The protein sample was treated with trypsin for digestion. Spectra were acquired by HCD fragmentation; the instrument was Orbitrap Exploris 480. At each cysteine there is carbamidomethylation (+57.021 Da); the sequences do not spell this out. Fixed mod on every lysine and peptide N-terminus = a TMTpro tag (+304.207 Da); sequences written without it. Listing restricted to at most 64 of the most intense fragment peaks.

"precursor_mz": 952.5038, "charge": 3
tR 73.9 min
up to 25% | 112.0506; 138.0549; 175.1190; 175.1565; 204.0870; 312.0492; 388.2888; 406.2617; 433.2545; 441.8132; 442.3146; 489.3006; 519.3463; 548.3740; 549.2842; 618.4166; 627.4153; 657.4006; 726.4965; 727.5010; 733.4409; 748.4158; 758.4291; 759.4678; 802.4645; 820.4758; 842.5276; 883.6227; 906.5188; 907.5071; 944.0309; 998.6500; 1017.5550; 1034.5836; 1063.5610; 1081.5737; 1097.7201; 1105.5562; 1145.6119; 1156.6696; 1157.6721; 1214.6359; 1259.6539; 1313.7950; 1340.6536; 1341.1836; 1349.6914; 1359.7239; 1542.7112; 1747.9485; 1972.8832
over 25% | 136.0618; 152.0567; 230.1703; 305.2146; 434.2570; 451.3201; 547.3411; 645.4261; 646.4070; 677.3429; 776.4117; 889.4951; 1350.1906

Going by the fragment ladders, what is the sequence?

From precursor m/z 952.5038 and charge 3+, the neutral mass comes to 2854.490 Da.

y series, read from the C-terminus, beginning at water plus a proton (19.018):
y1 451.3201: +432.3023 = K(+304.21)
y2 883.6227: +432.3026 = K(+304.21)
y3 998.6500: +115.0273 = D
y4 1097.7201: +99.0701 = V
y6 1313.7950: +216.0749 = a gap that may be D + T, or E + S (this step gives no order)
How far from the last y ion to MH+? 1541.70 = a gap, not read here

The b series is read from the N-terminus and starts from a proton (1.007):
b1 434.2570: +433.2497 = E with the terminal +304.21
b2 547.3411: +113.0841 = L/I
b3 646.4070: +99.0659 = V
b4 733.4409: +87.0339 = S
b5 820.4758: +87.0349 = S
b6 907.5071: +87.0313 = S
b8 1081.5737: +174.0666 = a gap consistent with S + S
b? 1340.6536: +259.0799 = a gap that may be C(+57.02) + V, or M + Q (this step gives no order)
b? 1542.7112: +202.0576 = a gap that may be A + M, or D + S (this step gives no order)
b? 1972.8832: +430.1720 = a gap, not read here
Delta (MH+ - H2O - last b): 864.60 = a gap consistent with K(+304.21) + K(+304.21)

Reading, N- to C-terminus: ELVSSS[174.0666][259.0799][202.0576][216.0749]VDKK (unresolved stretches are given as masses). I and L are not distinguished.

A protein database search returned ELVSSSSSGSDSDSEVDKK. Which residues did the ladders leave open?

174.0666 Da is SS, whose residues add up to 174.064.
259.0799 Da is GSD, whose residues add up to 259.080.
202.0576 Da is SD, whose residues add up to 202.059.
216.0749 Da is SE, whose residues add up to 216.075.
Total: 2854.487 Da calculated, 2854.490 Da from the precursor.

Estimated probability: 99%
Ions assigned: 434.2570 b1, 547.3411 b2, 451.3201 y1, 646.4070 b3, 889.4951 b6-H2O, 305.2146 whole tag, 442.3146 y2^2, 733.4409 b4, 883.6227 y2, 758.4291 y8^2, 657.4006 y6^2, 998.6500 y3, 1340.6536 b11, 820.4758 b5, 406.2617 a1, 802.4645 b5-H2O, 618.4166 a3, 907.5071 b6, 1313.7950 y6, 1081.5737 b8, 1542.7112 b13, 519.3463 a2, 1097.7201 y4, 1972.8832 b17, 1105.5562 y16^2, 1063.5610 b8-H2O
Likely interfering peptide: EDQVLQQNPPK [z=2] - 548.3740 y2, 549.2842 b2, 645.4261 y3, 677.3429 b3, 759.4678 y4, 776.4117 b4, 1017.5550 b6, 1145.6119 b7, 1259.6539 b8